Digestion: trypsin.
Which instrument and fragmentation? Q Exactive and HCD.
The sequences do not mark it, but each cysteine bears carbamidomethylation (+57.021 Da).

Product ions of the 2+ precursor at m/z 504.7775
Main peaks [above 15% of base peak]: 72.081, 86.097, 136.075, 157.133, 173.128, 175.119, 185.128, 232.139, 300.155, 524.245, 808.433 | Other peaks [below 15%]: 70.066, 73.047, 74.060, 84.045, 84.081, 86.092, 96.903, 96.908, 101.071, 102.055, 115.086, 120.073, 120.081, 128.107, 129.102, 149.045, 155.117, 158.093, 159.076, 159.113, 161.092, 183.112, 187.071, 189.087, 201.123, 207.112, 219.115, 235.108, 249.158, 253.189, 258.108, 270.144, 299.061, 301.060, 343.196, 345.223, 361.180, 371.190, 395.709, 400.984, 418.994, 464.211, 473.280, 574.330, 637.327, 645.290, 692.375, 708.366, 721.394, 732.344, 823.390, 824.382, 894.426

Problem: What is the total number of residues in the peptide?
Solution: 9 residues long.

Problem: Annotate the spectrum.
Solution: 72.08 = imm. V, 74.06 = imm. T, 84.05 = imm. Q-NH3, 86.10 = imm. L/I, 101.07 = imm. Q, 120.08 = imm. F, 158.09 = y(1)-NH3, 161.09 = int TS-CO, 173.13 = a(2), 175.12 = y(1), 183.11 = b(2)-H2O, 189.09 = int TS, 201.12 = b(2), 207.11 = int SF-CO, 235.11 = int SF, 270.14 = b(3)-H2O, 345.22 = y(3), 395.71 = y(7)-H2O^2, 464.21 = int SFTQ, 473.28 = y(4), 574.33 = y(5), 721.39 = y(6), 808.43 = y(7)

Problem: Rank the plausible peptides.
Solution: VTSFTQGLR
Conf.: very high
Not ruled out: n/a
Looks chimeric with: LADAIYEGR (2+), giving 185.13 = b(2), 232.14 = y(2), 300.16 = b(3), 361.18 = y(3), 371.19 = b(4), 524.25 = y(4), 637.33 = y(5), 708.37 = y(6), 823.39 = y(7), 894.43 = y(8)